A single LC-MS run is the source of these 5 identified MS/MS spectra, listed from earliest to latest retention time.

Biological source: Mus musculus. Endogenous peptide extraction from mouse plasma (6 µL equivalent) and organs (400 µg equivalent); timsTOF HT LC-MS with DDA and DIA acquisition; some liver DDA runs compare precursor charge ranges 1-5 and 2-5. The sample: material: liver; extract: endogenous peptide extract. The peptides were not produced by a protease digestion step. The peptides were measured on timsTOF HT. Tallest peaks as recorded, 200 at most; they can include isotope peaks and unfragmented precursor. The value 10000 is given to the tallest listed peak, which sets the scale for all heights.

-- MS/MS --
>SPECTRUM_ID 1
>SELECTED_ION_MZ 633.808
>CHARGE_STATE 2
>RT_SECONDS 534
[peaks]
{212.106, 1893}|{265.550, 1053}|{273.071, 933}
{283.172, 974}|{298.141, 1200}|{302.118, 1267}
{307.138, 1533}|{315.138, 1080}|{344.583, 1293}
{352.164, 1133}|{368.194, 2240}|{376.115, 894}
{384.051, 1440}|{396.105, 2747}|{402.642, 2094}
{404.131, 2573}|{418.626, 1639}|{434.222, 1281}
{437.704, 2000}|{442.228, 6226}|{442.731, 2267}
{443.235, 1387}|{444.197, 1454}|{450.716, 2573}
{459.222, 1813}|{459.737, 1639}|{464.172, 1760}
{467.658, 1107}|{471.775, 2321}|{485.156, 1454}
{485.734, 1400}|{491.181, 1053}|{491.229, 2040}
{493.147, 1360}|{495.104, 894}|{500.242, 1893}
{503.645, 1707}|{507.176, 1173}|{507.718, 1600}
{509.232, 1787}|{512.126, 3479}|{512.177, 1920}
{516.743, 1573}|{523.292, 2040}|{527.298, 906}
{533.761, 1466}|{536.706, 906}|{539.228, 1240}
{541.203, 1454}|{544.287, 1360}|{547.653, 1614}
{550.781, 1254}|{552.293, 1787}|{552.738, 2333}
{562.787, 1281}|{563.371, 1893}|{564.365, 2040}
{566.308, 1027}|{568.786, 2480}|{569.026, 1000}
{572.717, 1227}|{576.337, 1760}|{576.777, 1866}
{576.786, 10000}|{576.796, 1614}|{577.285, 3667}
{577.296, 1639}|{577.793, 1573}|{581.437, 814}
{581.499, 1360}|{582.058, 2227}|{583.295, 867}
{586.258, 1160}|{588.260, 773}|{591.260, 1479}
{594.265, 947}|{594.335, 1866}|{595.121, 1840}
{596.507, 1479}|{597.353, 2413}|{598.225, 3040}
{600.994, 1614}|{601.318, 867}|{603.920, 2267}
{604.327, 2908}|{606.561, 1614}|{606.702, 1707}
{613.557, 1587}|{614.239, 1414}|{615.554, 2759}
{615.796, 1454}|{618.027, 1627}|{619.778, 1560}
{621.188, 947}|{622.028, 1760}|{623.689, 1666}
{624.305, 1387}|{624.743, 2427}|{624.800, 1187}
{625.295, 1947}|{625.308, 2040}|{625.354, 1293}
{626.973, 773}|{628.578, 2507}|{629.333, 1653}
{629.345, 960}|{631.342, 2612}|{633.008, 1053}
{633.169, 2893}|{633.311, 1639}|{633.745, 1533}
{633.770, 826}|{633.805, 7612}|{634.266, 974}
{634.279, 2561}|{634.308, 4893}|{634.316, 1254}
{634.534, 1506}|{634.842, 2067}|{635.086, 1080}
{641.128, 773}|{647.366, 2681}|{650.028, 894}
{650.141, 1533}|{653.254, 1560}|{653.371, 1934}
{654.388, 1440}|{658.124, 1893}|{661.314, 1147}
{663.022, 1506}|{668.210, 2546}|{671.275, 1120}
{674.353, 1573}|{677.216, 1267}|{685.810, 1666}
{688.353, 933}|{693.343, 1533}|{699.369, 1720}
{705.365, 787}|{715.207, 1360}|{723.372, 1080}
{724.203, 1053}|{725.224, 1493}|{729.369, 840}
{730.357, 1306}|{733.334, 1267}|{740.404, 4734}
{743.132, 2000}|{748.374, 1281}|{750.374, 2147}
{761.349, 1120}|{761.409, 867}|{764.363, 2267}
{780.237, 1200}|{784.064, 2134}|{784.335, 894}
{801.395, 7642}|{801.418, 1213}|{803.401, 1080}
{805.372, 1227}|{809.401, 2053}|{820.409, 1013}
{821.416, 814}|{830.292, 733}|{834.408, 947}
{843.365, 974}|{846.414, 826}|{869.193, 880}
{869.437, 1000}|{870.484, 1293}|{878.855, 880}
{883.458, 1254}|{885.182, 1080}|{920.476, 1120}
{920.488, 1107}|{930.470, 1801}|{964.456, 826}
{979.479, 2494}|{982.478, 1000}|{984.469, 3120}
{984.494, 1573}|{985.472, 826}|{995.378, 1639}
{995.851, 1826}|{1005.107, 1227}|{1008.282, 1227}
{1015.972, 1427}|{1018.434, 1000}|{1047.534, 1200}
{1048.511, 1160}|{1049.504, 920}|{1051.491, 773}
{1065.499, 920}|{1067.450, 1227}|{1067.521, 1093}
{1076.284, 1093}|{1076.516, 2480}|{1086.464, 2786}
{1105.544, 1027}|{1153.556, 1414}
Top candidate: GGPADESGPRPVQ (0.90)
Assigned peaks: [(576.786, "y11^2+"), (633.805, "precursor^2+"), (634.308, "precursor^2+ 13C"), (740.404, "y7"), (577.285, "y11^2+ 13C"), (984.469, "y9"), (625.295, "precursor-NH3^2+"), (653.371, "y6"), (212.106, "b3"), (653.254, "b8-H2O"), (614.239, "b7"), (723.372, "y7-NH3"), (869.437, "y8"), (985.472, "y9 13C")]

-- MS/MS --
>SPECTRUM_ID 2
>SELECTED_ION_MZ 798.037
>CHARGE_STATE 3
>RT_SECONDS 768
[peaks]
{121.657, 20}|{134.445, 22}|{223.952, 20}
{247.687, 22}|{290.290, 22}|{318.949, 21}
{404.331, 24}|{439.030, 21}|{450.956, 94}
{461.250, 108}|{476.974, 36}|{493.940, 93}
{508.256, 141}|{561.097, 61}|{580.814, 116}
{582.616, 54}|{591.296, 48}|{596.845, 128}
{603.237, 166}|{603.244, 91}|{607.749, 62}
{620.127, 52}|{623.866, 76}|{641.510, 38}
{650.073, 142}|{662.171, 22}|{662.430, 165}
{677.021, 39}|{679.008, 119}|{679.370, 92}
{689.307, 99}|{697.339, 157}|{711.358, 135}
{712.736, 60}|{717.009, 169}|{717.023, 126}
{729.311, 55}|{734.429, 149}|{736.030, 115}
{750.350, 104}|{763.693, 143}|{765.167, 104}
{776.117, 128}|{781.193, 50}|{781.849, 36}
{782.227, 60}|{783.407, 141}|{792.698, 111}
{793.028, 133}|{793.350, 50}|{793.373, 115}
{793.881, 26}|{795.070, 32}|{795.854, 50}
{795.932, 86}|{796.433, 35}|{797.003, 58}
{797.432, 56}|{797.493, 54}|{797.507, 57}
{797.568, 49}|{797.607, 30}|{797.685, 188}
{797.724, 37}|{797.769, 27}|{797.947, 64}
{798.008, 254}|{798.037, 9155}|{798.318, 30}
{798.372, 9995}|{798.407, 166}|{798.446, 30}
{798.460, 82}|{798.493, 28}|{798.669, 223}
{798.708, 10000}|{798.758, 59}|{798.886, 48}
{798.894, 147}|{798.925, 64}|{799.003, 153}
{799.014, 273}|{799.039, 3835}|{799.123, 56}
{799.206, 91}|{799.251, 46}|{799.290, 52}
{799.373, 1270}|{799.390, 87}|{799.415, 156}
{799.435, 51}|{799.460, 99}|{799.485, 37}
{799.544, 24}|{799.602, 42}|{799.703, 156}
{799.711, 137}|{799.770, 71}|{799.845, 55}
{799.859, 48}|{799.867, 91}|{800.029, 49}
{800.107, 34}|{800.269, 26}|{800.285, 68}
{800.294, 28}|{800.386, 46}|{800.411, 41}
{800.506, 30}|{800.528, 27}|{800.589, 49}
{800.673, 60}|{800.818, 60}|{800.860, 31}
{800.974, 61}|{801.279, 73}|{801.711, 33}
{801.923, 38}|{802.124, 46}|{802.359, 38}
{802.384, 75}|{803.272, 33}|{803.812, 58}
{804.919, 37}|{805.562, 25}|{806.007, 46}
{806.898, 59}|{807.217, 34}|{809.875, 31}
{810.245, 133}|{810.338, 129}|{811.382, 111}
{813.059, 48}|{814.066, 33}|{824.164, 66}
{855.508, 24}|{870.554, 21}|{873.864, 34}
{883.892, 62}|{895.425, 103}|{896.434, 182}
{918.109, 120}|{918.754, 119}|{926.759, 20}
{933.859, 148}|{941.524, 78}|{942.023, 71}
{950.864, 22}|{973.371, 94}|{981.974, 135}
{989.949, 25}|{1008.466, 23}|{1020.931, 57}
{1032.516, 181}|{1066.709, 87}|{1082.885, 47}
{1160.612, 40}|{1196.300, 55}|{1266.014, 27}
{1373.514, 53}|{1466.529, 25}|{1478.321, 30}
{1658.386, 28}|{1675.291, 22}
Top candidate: [Acetyl]-SDSRDPASDQMKQWKEQRAS (0.90)
Assigned peaks: [(798.372, "precursor^3+ 13C"), (798.037, "precursor^3+"), (1032.516, "y8"), (603.237, "b5"), (508.256, "y8-NH3^2+"), (580.814, "y9^2+"), (811.382, "y13^2+"), (461.250, "y4"), (895.425, "y15^2+"), (973.371, "b9"), (802.384, "y13-H2O^2+"), (607.749, "b11-H2O^2+"), (1160.612, "y9")]

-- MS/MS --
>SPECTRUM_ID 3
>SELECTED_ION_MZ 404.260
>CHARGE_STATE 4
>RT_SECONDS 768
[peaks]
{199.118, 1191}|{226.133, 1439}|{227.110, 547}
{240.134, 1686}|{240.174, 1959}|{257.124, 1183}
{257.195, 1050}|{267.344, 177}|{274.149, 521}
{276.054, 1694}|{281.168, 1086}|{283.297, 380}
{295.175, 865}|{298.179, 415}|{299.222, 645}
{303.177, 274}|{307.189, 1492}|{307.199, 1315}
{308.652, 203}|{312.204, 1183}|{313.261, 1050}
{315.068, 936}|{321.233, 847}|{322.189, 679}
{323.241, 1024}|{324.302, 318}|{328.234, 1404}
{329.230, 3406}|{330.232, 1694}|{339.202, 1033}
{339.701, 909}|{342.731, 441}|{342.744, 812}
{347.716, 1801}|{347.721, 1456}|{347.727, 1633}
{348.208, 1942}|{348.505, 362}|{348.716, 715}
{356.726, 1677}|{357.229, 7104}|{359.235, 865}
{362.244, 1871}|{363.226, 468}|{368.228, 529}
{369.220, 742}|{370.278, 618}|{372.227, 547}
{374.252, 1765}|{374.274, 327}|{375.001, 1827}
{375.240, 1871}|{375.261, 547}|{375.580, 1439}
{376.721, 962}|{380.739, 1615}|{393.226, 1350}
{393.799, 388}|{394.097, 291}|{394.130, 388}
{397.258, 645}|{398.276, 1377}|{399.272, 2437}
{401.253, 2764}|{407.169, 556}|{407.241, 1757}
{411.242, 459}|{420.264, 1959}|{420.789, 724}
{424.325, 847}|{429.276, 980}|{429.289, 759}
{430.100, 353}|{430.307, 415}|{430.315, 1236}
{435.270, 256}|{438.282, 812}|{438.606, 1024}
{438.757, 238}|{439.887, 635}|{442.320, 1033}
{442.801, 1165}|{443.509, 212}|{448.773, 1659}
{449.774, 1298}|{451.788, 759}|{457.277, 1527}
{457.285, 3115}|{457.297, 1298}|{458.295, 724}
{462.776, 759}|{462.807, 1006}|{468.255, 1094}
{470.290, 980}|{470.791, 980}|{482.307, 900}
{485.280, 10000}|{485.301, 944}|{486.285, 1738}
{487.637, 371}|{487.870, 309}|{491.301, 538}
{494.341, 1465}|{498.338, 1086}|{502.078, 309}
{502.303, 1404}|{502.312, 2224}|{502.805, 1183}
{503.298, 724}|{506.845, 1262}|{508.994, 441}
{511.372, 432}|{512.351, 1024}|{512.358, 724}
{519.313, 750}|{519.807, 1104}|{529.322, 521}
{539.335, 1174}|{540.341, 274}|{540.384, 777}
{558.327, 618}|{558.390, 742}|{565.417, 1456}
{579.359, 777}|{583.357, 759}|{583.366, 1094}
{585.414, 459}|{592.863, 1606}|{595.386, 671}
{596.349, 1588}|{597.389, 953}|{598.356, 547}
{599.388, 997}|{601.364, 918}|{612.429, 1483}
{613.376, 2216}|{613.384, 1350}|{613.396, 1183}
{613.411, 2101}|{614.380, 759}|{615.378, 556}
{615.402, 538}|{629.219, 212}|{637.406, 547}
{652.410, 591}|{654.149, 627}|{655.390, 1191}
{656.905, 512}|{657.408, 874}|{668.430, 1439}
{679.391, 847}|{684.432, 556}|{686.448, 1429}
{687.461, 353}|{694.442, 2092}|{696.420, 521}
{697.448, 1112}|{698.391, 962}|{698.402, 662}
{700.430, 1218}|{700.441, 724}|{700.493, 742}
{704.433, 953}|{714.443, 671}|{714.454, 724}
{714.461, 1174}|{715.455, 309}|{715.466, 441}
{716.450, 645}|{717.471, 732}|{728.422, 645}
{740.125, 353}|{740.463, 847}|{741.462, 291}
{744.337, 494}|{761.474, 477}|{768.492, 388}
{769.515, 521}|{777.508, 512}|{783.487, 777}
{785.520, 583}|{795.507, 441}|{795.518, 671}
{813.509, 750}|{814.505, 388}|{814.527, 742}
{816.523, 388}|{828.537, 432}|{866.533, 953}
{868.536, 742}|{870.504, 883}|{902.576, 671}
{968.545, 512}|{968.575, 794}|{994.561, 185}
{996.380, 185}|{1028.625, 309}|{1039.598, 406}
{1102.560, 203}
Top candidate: RSLQKVTTAAKKLVA (0.90)
Assigned peaks: [(485.280, "b4"), (357.229, "b3"), (329.230, "a3"), (457.285, "a4"), (399.272, "internal AAKK"), (613.376, "b5"), (694.442, "b6-H2O"), (348.208, "b6-NH3^2+"), (486.285, "b4 13C"), (330.232, "a3 13C"), (356.726, "b6^2+"), (448.773, "b8-H2O^2+"), (592.863, "b11^2+"), (596.349, "b5-NH3"), (457.277, "internal SLQK"), (307.189, "b5^2+"), (347.721, "b6-H2O^2+"), (226.133, "b2-H2O"), (328.234, "internal AKK"), (519.807, "b10-H2O^2+"), (468.255, "b4-NH3"), (704.433, "b13-H2O^2+"), (438.282, "b12^3+"), (451.788, "y9^2+"), (813.509, "b7"), (558.390, "y5"), (902.576, "y9"), (227.110, "b2-NH3"), (372.227, "internal TAAK"), (656.905, "b12^2+"), (968.545, "b9-NH3"), (508.994, "b14^3+"), (430.307, "y4"), (1039.598, "b10-NH3")]

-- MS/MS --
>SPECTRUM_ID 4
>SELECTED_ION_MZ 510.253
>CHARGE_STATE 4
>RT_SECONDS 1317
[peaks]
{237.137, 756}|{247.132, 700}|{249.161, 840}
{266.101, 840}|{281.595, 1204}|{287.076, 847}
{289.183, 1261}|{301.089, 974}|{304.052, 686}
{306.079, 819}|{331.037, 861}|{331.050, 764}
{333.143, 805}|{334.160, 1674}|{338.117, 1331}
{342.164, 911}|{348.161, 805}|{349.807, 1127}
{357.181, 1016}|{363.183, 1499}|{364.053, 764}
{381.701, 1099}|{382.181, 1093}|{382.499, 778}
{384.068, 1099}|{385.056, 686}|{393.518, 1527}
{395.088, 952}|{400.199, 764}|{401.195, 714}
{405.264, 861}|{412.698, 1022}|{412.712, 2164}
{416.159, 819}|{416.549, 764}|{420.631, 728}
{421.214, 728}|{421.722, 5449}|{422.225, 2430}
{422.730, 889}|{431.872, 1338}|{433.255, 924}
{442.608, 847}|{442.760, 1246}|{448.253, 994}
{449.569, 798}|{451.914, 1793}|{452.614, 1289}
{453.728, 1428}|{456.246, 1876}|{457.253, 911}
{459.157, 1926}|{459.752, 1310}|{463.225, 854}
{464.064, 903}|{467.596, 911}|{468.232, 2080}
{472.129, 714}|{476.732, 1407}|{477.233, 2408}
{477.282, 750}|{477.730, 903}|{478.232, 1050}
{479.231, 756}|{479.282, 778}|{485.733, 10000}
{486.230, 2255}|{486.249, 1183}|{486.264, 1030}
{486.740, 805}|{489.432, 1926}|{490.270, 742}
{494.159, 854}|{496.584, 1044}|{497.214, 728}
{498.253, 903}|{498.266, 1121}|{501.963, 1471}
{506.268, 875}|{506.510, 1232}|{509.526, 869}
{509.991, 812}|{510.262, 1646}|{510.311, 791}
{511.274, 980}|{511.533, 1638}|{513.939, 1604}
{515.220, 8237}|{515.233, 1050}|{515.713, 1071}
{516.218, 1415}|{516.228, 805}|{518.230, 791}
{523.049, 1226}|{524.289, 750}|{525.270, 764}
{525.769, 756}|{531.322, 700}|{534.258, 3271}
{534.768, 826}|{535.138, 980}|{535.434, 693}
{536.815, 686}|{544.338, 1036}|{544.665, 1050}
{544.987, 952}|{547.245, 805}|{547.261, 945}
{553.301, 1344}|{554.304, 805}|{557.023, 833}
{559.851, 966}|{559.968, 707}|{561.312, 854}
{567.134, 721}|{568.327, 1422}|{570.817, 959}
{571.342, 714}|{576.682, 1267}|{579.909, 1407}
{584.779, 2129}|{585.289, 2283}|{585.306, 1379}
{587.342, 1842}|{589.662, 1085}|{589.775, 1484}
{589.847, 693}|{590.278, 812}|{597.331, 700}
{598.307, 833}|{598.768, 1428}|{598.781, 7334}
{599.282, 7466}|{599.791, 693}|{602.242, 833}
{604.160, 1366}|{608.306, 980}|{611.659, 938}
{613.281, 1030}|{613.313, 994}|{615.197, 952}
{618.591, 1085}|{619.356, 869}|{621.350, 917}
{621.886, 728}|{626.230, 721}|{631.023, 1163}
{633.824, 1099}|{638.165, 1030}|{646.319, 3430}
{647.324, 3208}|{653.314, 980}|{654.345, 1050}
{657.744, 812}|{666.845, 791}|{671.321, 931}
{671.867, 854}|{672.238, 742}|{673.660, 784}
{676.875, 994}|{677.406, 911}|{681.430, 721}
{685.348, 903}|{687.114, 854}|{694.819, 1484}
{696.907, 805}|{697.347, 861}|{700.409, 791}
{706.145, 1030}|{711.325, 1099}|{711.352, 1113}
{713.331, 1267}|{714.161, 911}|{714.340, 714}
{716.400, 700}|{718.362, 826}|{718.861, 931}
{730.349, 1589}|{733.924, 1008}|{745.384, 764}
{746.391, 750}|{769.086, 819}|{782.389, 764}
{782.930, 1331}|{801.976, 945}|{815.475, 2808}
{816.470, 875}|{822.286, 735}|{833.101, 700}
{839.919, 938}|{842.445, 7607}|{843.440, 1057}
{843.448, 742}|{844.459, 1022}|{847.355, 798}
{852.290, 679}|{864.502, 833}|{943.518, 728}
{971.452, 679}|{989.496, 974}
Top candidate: ERGGDPTKEPEPVVHYDI (0.99)
Assigned peaks: [(485.733, "b9^2+"), (515.220, "b5"), (842.445, "y7"), (599.282, "y10^2+"), (598.781, "b11^2+"), (421.722, "y7^2+"), (646.319, "y5"), (534.258, "b10^2+"), (422.225, "y7^2+ 13C"), (477.233, "y8-H2O^2+"), (486.230, "b9^2+ 13C"), (412.712, "y7-H2O^2+"), (456.246, "internal PTKE"), (589.775, "b11-H2O^2+"), (476.732, "b9-H2O^2+"), (553.301, "internal PTKEP"), (431.872, "b12^3+"), (713.331, "b7"), (486.249, "y8^2+"), (382.181, "b4-H2O"), (654.345, "y11-H2O^2+"), (412.698, "b8-NH3^2+"), (547.261, "y4"), (433.255, "internal PVVH"), (457.253, "internal PTKE 13C"), (422.730, "y7^2+ 13C2"), (534.768, "y9^2+"), (416.159, "internal HYD"), (590.278, "b11-H2O^2+ 13C"), (348.161, "b7-H2O^2+"), (554.304, "internal PTKEP 13C"), (400.199, "b4"), (745.384, "y6"), (237.137, "internal VH"), (843.448, "y7 13C"), (421.214, "b8^2+"), (497.214, "b5-H2O"), (714.340, "b7 13C"), (247.132, "y2")]

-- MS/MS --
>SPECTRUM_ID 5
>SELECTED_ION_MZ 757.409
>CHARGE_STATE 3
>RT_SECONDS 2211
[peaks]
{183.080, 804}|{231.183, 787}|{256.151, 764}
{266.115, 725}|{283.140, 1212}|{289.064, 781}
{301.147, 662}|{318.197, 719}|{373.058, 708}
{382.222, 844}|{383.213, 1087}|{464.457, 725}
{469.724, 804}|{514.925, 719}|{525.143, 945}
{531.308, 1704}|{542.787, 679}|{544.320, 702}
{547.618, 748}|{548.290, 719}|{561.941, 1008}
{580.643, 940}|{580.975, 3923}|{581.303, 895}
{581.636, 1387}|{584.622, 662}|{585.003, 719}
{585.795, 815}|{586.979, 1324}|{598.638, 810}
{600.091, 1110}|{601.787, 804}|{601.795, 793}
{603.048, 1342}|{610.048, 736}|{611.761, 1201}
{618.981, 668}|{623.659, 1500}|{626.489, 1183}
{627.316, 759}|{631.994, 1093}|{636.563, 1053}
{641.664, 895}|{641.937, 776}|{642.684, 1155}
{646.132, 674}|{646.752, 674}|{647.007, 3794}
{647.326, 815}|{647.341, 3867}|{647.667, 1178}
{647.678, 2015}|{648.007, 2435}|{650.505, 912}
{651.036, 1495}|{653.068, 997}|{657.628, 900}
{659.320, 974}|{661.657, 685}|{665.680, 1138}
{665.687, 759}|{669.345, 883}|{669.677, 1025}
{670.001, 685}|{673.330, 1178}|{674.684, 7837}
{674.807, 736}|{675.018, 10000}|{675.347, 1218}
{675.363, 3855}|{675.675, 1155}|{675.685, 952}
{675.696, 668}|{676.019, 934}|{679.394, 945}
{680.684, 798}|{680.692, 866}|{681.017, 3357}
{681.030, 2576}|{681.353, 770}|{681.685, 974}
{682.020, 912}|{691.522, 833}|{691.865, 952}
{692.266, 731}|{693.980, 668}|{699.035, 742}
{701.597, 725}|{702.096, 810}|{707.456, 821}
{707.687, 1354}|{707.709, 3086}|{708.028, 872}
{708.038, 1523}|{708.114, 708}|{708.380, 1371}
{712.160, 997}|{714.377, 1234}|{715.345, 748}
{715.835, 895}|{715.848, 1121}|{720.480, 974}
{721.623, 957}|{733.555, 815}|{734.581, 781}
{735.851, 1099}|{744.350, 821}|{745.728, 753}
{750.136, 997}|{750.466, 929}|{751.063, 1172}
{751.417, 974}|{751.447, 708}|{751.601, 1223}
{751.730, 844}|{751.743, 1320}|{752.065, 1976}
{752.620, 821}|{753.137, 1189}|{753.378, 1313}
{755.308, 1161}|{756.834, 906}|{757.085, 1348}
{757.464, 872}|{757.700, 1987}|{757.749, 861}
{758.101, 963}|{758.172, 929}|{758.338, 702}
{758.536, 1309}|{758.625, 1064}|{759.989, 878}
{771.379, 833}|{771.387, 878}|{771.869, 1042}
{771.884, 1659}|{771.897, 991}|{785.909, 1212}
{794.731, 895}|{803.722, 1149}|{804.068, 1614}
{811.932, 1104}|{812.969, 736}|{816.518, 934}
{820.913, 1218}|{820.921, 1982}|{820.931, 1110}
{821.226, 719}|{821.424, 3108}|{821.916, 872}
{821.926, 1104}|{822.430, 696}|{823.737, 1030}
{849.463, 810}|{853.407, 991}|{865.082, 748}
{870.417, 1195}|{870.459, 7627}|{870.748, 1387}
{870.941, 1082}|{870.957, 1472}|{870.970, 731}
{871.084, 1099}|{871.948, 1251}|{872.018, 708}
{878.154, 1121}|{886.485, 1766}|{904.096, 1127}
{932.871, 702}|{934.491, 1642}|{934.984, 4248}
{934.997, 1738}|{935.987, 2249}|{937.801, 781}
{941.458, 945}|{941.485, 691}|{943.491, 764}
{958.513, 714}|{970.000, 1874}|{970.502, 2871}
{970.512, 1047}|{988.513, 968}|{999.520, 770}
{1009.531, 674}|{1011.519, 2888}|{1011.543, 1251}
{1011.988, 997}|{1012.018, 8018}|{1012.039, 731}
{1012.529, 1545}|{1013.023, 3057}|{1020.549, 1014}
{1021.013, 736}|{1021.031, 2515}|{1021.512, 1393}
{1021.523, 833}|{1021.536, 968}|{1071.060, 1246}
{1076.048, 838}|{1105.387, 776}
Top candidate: MVQSKRDIEDPEIVVQATVL (0.90)
Assigned peaks: [(1012.018, "b18-NH3^2+"), (870.459, "b15^2+"), (821.424, "b14^2+ 13C"), (1011.519, "b18-H2O^2+"), (970.502, "b17^2+ 13C"), (820.921, "b14^2+"), (752.065, "precursor-NH3^3+ 13C"), (970.000, "b17^2+"), (934.997, "b16^2+ 13C"), (531.308, "y5"), (934.491, "b16^2+"), (870.957, "b15^2+ 13C"), (1011.543, "y18-H2O^2+"), (821.926, "b14^2+ 13C2"), (1020.549, "y18^2+"), (751.417, "precursor-H2O^3+"), (771.387, "b13^2+"), (751.730, "precursor-NH3^3+"), (601.795, "b10^2+"), (1012.039, "y18-H2O^2+ 13C"), (958.513, "b8"), (822.430, "b14^2+ 13C3"), (941.485, "b8-NH3")]